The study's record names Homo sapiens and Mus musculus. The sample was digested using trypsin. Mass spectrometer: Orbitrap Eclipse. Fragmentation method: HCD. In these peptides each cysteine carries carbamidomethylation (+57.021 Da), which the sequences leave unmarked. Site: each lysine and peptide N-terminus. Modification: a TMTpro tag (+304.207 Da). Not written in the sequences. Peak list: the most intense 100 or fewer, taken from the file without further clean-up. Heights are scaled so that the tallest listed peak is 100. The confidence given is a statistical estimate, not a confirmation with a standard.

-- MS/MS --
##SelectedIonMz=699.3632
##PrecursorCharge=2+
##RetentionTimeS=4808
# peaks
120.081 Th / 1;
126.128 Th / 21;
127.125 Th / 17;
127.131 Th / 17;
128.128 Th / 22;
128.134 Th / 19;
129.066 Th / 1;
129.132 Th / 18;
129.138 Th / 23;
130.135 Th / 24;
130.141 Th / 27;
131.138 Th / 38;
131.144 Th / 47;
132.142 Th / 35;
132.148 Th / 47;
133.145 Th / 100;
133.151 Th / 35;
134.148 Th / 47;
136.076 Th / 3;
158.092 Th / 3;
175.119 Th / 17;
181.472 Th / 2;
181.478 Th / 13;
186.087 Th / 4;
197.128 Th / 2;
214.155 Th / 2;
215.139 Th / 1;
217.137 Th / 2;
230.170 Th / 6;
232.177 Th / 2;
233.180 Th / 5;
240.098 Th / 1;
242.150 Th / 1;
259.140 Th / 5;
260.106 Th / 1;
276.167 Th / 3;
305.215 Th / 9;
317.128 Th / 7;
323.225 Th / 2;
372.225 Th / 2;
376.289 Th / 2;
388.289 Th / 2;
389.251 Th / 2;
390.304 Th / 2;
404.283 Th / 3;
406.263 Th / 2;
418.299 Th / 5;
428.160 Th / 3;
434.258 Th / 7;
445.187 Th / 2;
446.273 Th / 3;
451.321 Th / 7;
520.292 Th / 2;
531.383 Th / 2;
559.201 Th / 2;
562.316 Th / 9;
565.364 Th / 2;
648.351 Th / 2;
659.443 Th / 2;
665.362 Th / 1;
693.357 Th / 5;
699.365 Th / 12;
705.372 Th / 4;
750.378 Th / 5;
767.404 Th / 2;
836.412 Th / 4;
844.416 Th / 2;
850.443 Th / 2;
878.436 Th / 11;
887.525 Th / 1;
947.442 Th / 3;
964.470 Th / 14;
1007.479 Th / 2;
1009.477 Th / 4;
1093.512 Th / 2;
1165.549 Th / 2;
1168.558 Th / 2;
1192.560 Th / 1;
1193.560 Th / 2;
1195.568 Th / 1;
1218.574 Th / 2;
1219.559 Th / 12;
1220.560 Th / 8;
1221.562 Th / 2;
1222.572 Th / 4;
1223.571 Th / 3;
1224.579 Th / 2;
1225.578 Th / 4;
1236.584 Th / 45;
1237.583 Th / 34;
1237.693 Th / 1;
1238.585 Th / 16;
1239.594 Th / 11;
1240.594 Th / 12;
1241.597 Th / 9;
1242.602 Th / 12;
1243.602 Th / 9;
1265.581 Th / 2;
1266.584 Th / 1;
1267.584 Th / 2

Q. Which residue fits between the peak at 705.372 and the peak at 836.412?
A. Peak-to-peak difference 131.040; matches methionine (M), residue mass 131.040.

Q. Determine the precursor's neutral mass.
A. (m/z − 1.00728) × 2 = 1396.712 Da.

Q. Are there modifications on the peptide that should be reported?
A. No, none to report.

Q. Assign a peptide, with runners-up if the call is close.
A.
1. EQMGQMLTR (confident)

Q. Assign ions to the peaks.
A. 133.145 reporter, 134.148 reporter, 132.148 reporter, 131.144 reporter, 131.138 reporter, 132.142 reporter, 133.151 reporter, 130.141 reporter, 130.135 reporter, 129.138 reporter, 128.128 reporter, 126.128 reporter, 128.134 reporter, 129.132 reporter, 175.119 y1, 127.131 reporter, 127.125 reporter, 964.470 y8, 699.365 p^2, 878.436 b5, 562.316 b2, 305.215 cleaved tag, 317.128 internal QMG, 434.258 b1, 259.140 y2-NH3, 750.378 b4, 693.357 b3, 705.372 y6, 1009.477 b6, 836.412 y7, 158.092 y1-NH3, 276.167 y2, 947.442 y8-NH3, 406.263 a1, 389.251 y3, 445.187 internal QMGQ, 850.443 a5, 648.351 y5, 520.292 y4, 372.225 y3-NH3, 665.362 a3

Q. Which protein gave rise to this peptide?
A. Transcriptional regulator QRICH1 (QRICH1, Q2TAL8, Homo sapiens), residues 748 to 756 (shared; other genes: 1).